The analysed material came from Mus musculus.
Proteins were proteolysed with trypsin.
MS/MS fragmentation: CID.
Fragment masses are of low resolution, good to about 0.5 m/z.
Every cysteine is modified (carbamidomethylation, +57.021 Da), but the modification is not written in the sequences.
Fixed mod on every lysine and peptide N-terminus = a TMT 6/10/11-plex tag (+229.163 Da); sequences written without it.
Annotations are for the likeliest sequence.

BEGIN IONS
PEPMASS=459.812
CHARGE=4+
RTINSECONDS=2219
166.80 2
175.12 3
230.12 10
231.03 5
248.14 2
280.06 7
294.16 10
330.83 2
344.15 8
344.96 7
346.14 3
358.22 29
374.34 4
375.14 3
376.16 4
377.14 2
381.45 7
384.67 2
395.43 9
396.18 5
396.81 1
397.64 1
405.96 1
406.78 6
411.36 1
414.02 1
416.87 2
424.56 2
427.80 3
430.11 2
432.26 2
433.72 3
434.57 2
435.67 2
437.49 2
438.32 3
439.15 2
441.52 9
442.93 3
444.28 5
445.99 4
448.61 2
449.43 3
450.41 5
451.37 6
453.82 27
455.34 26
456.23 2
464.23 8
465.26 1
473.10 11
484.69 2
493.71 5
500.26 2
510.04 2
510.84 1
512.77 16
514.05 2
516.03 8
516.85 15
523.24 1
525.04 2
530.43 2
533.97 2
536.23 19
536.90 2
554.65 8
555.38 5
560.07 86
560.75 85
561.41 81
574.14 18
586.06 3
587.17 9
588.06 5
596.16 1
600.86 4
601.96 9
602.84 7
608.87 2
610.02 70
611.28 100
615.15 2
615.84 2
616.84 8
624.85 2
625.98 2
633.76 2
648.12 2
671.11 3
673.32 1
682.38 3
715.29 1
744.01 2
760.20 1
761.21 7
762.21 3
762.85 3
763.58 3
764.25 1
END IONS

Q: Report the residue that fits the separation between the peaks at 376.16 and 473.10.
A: The residue matching the gap of 96.94 is proline (P), residue mass 97.05.

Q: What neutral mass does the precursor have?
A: By the relation M = (m/z − 1.00728) × 4, M is 1835.219 Da.

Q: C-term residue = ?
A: Lysine (K)

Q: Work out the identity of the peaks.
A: 376.16 y1 +K, 473.10 y2 +P, 512.77 y5++ +PPK, 561.41 y6++ +P, 294.16 b1++ +K, 358.22 y1-H2O or b2++

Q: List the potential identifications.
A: KQPPPKPK
Estimated confidence: almost certain

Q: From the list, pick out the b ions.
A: b1.

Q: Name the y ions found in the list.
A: y1, y2, y5 and y6.